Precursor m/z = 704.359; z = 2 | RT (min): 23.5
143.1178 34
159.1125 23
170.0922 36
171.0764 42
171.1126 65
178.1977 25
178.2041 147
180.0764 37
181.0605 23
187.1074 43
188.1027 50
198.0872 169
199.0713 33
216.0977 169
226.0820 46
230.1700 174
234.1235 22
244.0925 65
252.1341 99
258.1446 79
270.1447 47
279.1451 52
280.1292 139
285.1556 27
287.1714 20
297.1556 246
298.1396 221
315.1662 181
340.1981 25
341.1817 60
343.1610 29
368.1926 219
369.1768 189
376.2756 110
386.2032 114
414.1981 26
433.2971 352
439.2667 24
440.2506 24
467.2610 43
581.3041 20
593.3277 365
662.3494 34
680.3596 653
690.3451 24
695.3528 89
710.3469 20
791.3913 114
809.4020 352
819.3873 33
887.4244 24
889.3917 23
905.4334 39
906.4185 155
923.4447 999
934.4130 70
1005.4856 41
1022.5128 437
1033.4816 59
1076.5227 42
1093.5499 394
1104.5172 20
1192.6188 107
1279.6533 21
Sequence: QSVAVNESC(cam)GK(tmt)
Confidence in the match: confident, 99%
Matched intensity: 86%
Cleavages seen: 10 of 10
Protein's organism: Mus musculus
What each peak is: 143.1178 VA-CO internal | 159.1125 SV-CO internal | 171.1126 VA internal | 187.1074 SV internal | 188.1027 a2 | 198.0872 b2-H2O | 199.0713 b2-NH3 | 216.0977 b2 | 226.0820 NE-H2O internal | 230.1700 cleaved tag | 244.0925 NE internal | 258.1446 SVA internal | 285.1556 AVN internal | 287.1714 a3 | 297.1556 b3-H2O | 298.1396 b3-NH3 | 315.1662 b3 | 343.1610 VNE internal | 368.1926 b4-H2O | 369.1768 b4-NH3 | 376.2756 y1 | 386.2032 b4 | 414.1981 AVNE internal | 433.2971 y2 | 467.2610 b5-H2O | 581.3041 b6-H2O | 593.3277 y3 | 662.3494 y4-H2O | 680.3596 y4 | 695.3528 p-H2O++ | 710.3469 b7-H2O | 791.3913 y5-H2O | 809.4020 y5 | 905.4334 y6-H2O | 906.4185 y6-NH3 | 923.4447 y6 | 1005.4856 y7-NH3 | 1022.5128 y7 | 1076.5227 y8-NH3 | 1093.5499 y8 | 1192.6188 y9 | 1279.6533 y10

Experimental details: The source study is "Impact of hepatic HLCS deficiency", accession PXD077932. The sample was sourced from Mus musculus. The sample: run type: fraction series; material: liver; genotype: Hlcs floxed; time: 24 h fasted; tmt mix: eGFP-injected control and iCre-injected Hlcs liver knockout; fraction: 14. Proteolysis: trypsin. Spectra from Orbitrap Fusion Lumos, fragmentation method HCD.